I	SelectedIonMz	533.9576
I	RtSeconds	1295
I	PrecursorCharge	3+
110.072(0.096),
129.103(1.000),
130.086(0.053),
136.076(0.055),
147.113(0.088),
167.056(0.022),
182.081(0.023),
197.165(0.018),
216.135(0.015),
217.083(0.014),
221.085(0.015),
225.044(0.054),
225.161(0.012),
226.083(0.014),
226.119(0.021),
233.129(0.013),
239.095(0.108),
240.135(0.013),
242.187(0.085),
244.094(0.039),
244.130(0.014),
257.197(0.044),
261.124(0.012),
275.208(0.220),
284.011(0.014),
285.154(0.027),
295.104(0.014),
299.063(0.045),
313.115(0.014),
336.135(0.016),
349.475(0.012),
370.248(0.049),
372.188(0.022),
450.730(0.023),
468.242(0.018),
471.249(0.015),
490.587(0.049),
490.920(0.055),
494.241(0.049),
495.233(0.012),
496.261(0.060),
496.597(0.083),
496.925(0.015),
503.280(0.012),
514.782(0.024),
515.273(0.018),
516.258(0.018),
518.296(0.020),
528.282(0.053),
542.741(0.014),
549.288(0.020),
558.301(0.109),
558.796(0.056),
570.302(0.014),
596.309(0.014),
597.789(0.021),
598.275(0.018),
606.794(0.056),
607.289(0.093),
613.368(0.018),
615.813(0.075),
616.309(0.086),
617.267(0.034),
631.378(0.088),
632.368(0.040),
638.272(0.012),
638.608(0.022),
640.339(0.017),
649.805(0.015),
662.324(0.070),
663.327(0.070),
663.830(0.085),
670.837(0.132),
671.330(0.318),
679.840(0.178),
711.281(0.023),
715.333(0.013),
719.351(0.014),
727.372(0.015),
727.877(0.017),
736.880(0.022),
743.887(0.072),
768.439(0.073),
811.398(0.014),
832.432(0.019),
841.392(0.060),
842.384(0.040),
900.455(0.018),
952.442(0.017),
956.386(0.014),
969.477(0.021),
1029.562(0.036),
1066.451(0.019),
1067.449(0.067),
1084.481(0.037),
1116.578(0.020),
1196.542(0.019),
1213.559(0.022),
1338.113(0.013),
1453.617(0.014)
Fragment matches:
| m/z | ion |
|---|---|
| 110.07 | imm. H |
| 129.10 | y1-H2O |
| 130.09 | y1-NH3 |
| 136.08 | imm. Y |
| 147.11 | y1 |
| 216.14 | int(DK-CO) |
| 225.16 | b2-NH3 |
| 233.13 | int(PY-CO) |
| 242.19 | b2 |
| 244.09 | int(QD) |
| 244.13 | int(DK) |
| 257.20 | y2-H2O |
| 261.12 | int(PY) |
| 275.21 | y2 |
| 370.25 | b3 |
| 372.19 | int(KQD) |
| 468.24 | b4-NH3 |
| 494.24 | int(HLQD) |
| 496.26 | y12(3+) |
| 496.60 | y12(3+) iso1 |
| 514.78 | y8(2+) |
| 518.30 | y4 |
| 528.28 | precursor-NH3(3+) |
| 549.29 | y9-H2O(2+) |
| 558.30 | y9(2+) |
| 607.29 | y10-NH3(2+) |
| 613.37 | y5-H2O |
| 615.81 | y10(2+) |
| 616.31 | y10(2+) iso1 |
| 631.38 | y5 |
| 663.33 | b11(2+) |
| 663.83 | b11(2+) iso1 |
| 670.84 | y11-H2O(2+) |
| 671.33 | y11-NH3(2+) |
| 679.84 | y11(2+) |
| 727.37 | b12(2+) |
| 727.88 | b12(2+) iso1 |
| 743.89 | y12(2+) |
| 768.44 | y6 |
| 832.43 | b7 |
| 952.44 | b8-NH3 |
| 969.48 | b8 |
Likeliest peptide: IKQDSPYHLQDKK
ID confidence: 0.99
Modified residues: none | Calculated mass: 1598.8417 Da | Precursor error: +5.8 ppm | Matched intensity: 70% | Source protein: Protein AKNAD1 (AKNAD1, Q5T1N1) | Neutral mass: 1598.851 Da

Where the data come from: Species sampled: Homo sapiens. Digestion enzyme: trypsin. For these spectra the fragmentation method was HCD.